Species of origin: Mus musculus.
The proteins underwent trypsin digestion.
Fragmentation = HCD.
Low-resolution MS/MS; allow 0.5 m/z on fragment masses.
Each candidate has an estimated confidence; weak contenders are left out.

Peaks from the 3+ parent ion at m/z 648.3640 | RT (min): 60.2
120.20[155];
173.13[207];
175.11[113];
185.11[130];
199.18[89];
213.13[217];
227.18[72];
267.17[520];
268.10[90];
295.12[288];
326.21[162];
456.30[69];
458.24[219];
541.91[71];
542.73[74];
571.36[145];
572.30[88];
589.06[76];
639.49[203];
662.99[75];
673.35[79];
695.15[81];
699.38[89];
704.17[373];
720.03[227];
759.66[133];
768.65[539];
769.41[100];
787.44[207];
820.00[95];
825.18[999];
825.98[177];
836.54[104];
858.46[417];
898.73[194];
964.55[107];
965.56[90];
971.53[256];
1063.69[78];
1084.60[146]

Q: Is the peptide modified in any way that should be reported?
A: The answer is no.

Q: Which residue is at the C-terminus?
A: R, that is, arginine.

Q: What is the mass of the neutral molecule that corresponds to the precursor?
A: Applying (m/z − 1.00728) × 3 yields 1942.070 Da.

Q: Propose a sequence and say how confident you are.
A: FFLEETLVQHKLPSVR (99%)

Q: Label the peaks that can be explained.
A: y1 (175.11), a2 (267.17), b2 (295.12), y4 (458.24), y5 (571.36), y10^2+ (589.06), y11^2+ (639.49), y6 (699.38), y12^2+ (704.17), y13-H2O^2+ (759.66), y13^2+ (768.65), y14^2+ (825.18), y7 (836.54), y15^2+ (898.73), y8 (964.55), y9 (1063.69)

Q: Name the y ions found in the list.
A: y1, y4, y5, y6, y7, y8, y9, y10, y11, y12, y13, y14 and y15.

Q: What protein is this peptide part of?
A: Opioid growth factor receptor (Ogfr, Q99PG2), residues 225 to 240.